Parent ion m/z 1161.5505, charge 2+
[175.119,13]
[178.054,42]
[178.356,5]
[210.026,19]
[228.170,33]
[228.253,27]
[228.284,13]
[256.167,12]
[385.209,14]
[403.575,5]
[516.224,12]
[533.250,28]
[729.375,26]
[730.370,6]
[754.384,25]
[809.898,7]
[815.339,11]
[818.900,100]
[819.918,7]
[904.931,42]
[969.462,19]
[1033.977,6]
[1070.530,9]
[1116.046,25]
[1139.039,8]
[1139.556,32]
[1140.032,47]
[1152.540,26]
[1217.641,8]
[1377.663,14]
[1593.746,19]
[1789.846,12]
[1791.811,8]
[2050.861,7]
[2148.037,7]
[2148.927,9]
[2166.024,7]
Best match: (+57.02)-VVEEGDELC(+57.02)FTTRPVPTC(+57.02)R
How sure: medium, 75%
Annotation:
818.90,y13^2
904.93,y15^2
228.17,a2
533.25,y4
729.38,y6
1152.54,parent-18^2
754.38,y12^2
969.46,y16^2
1593.75,b13
1377.66,y11-17
385.21,b3
175.12,y1
256.17,b2
1789.85,b15
516.22,y4-17
815.34,b7
1070.53,y9-17
1791.81,y15-17
2166.02,y18
2148.04,y18-18
809.90,y13-18^2
1033.98,y17^2

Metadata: The sample under study is from Temnothorax nylanderi. The proteins were cleaved with trypsin. Acquisition: HCD on Q Exactive HF.